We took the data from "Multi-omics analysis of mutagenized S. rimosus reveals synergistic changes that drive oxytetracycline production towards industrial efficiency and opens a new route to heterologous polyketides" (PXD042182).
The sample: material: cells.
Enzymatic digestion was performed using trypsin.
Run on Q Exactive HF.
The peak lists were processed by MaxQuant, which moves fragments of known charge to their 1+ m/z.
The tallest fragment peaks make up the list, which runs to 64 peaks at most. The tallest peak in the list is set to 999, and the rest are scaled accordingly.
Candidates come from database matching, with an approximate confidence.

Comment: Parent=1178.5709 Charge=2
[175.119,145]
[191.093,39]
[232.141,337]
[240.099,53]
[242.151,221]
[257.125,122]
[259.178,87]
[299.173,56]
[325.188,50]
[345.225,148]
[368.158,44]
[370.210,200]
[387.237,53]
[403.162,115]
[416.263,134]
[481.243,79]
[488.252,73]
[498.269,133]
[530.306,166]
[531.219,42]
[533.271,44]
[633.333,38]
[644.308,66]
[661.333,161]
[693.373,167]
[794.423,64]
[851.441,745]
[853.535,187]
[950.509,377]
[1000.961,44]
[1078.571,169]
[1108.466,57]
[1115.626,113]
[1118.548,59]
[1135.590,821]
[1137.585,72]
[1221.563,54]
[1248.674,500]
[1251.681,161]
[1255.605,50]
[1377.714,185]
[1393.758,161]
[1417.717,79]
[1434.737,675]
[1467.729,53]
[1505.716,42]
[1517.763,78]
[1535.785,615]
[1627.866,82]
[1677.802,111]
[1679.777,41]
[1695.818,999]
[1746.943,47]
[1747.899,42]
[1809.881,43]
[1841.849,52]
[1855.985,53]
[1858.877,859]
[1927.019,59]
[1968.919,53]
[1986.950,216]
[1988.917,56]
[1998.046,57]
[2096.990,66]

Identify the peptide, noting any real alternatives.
{"AGLQQYC(cam)TGELGQVGTYNAIGR": "99%"}

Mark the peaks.
y1 at 175.119, y2 at 232.141, b3 at 242.151, internal-QQ at 257.125, internal-GLQ at 299.173, y3 at 345.225, b4 at 370.210, y4 at 416.263, b5-NH3 at 481.243, b5 at 498.269, y5 at 530.306, internal-LQQY at 533.271, b6-NH3 at 644.308, b6 at 661.333, y6 at 693.373, y7 at 794.423, y8 at 851.441, y9 at 950.509, y10 at 1078.571, y11 at 1135.590, b11 at 1221.563, y12 at 1248.674, y13 at 1377.714, y14-NH3 at 1417.717, y14 at 1434.737, b14 at 1505.716, y15-H2O at 1517.763, y15 at 1535.785, y16-H2O at 1677.802, y16 at 1695.818, y17-NH3 at 1841.849, y17 at 1858.877, y18-H2O at 1968.919, y18 at 1986.950, y19-H2O at 2096.990